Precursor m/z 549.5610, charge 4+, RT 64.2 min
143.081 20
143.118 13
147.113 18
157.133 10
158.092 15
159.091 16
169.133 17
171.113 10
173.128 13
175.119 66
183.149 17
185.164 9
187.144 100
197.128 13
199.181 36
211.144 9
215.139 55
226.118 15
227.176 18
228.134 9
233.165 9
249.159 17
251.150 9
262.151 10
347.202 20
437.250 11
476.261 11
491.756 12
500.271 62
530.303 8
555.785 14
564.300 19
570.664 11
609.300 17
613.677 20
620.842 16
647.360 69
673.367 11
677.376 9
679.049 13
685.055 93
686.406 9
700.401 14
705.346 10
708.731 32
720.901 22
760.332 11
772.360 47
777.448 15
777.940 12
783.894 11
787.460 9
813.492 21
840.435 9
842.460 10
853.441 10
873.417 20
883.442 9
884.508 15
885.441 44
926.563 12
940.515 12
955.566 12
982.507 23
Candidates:
- AALTERLSLIQPSREQVQR, almost certain, 99%
Molecular formula: C93H163N31O30; Calculated mass: 2194.2182 Da; Precursor mass error: -1.5 ppm; Intensity explained: 59%; Bond coverage: 13 of 18; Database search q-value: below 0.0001; Measured neutral mass: 2194.215 Da
Fragment assignments: 187.144 = internal-LT-CO, 685.055 = y(17)+++, 647.360 = y(16)+++, 175.119 = y(1), 500.271 = y(8)++, 215.139 = internal-LT, 199.181 = internal-LI-CO, 708.731 = y(18)+++, 982.507 = y(8)-NH3, 720.901 = y(12)++, 143.081 = b(2), 613.677 = y(15)+++, 564.300 = y(9)++, 227.176 = internal-LI, 620.842 = y(10)++, 158.092 = y(1)-NH3, 777.448 = y(13)++, 226.118 = internal-QP, 555.785 = y(9)-NH3++, 197.128 = internal-LT-H2O, 955.566 = b(9), 491.756 = y(8)-NH3++, 570.664 = y(14)+++, 228.134 = internal-QV, 677.376 = y(11)++, 530.303 = y(4)

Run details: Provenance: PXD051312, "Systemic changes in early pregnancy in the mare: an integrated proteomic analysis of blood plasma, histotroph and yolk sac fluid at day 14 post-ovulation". The specimen is from Equus caballus. Cleaved with trypsin. Fragmentation by HCD.